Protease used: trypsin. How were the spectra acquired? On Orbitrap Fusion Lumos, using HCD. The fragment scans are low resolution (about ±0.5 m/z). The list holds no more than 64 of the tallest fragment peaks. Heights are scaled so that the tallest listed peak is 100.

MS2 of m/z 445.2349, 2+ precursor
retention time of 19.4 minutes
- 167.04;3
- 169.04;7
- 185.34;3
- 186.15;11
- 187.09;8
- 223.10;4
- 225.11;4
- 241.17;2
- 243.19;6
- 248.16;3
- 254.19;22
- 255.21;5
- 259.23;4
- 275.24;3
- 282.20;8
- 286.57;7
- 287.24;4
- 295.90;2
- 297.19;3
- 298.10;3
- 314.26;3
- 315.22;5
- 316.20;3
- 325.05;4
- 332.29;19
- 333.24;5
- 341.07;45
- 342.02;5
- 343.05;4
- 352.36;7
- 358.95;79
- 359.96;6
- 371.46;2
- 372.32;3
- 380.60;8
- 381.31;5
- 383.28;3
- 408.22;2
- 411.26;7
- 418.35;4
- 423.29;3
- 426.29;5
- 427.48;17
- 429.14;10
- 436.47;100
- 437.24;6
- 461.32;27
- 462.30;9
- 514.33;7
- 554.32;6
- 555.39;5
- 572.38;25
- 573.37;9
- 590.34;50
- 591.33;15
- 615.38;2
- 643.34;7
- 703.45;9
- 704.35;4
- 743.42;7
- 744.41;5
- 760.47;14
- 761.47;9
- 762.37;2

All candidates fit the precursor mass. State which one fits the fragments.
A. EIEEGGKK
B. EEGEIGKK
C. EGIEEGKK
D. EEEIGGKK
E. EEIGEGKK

C, namely EGIEEGKK.

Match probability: 99%
Explained peaks: b2-H2O (169.04); b2 (187.09); y2 (275.24); b3-H2O (282.20); y3-H2O (314.26); y3-NH3 (315.22); y3 (332.29); b4-H2O (411.26); b4 (429.14); p-H2O^2 (436.47); y4 (461.32); y4 iso1 (462.30); y5-H2O (572.38); y5 (590.34); y5 iso1 (591.33); b6 (615.38); y6 (703.45); y6 iso1 (704.35); y7 (760.47)